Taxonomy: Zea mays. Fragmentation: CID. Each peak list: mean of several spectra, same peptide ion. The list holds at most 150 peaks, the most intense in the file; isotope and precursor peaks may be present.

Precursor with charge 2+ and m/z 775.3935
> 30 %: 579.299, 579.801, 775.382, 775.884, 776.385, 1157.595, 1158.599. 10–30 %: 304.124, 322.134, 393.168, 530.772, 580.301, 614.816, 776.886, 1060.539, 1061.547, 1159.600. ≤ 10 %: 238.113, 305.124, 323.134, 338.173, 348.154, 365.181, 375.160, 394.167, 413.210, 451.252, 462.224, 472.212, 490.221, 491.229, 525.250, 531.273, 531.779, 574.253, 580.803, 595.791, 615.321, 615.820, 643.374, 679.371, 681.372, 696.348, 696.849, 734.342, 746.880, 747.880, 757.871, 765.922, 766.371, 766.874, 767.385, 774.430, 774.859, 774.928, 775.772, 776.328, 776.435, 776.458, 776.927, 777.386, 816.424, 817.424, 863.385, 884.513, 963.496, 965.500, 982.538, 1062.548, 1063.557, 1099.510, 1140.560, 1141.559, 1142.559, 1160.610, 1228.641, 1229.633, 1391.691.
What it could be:
* GTYAPPFHVELYR (99%)
PTMs: none; Chemical formula: C74H104N18O19; Calculated monoisotopic mass: 1548.7725 Da; Share of listed intensity explained: 92%; Stretches of unproven order: V9-E10, Y12-R13
Peak identities: 304.124 = b3-H2O; 305.124 = b3-H2O 13C; 322.134 = b3; 323.134 = b3 13C; 338.173 = y2; 365.181 = a4; 375.160 = b4-H2O; 393.168 = b4; 394.167 = b4 13C; 413.210 = int. APPF; 451.252 = y3; 462.224 = a5; 472.212 = b5-H2O; 490.221 = b5; 491.229 = b5 13C; 530.772 = y8^2; 531.273 = y8^2 13C; 531.779 = y8^2 13C2; 579.299 = y9^2; 579.801 = y9^2 13C; 580.301 = y9^2 13C2; 580.803 = y9^2 13C3; 614.816 = y10^2; 615.321 = y10^2 13C; 615.820 = y10^2 13C2; 679.371 = y5; 696.348 = y11^2; 696.849 = y11^2 13C; 734.342 = b7; 746.880 = y12^2; 766.371 = precursor-H2O^2; 766.874 = precursor-NH3^2; 767.385 = precursor-NH3^2 13C; 775.382 = precursor^2; 775.884 = precursor^2 13C; 776.385 = precursor^2 13C2; 776.886 = precursor^2 13C3; 816.424 = y6; 817.424 = y6 13C; 963.496 = y7; 1060.539 = y8; 1061.547 = y8 13C; 1062.548 = y8 13C2; 1063.557 = y8 13C3; 1099.510 = b10; 1140.560 = y9-NH3; 1141.559 = y9-NH3 13C; 1157.595 = y9; 1158.599 = y9 13C; 1159.600 = y9 13C2; 1160.610 = y9 13C3; 1228.641 = y10; 1229.633 = y10 13C; 1391.691 = y11